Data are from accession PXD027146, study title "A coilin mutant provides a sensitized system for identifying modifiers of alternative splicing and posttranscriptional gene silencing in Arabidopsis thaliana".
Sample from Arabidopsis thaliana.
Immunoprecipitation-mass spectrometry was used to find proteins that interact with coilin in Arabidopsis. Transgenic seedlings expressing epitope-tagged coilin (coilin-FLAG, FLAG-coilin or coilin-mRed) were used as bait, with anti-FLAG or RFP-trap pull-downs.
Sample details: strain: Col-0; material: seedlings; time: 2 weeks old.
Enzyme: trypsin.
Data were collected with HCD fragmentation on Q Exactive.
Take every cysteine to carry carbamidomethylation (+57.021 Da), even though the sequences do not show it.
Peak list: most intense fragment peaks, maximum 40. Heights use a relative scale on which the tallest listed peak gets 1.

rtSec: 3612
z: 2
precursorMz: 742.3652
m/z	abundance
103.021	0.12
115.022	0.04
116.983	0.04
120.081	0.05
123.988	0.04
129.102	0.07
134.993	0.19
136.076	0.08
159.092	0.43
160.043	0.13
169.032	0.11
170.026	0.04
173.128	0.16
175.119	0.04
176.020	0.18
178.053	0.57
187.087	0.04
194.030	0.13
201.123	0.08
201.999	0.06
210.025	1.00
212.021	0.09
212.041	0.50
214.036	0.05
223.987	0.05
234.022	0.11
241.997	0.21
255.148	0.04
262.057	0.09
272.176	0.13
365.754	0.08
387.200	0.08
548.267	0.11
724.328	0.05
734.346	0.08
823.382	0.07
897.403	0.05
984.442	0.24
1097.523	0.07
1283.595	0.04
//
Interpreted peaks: 548.267: y5, 734.346: y6 +W, 897.403: y7 +Y, 984.442: y8 +S, 1097.523: y9 +I, 1283.595: y10 +W, 201.123: b2 +SI, 387.200: b3 +W, 129.102: y1-H2O, 173.128: a2, 136.076: Imm-Y, 159.092: Imm-W
What it could be: {"SIWISYWSQADK": "99%"}
Elemental formula: C70H98N16O20; Theoretical neutral mass: 1482.7143 Da; Precursor error: +1.0 ppm; Share of listed intensity explained: 26%; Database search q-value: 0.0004; Precursor neutral mass: 1482.716 Da; Order not fixed by the main ion series: S1-I2, S8-K12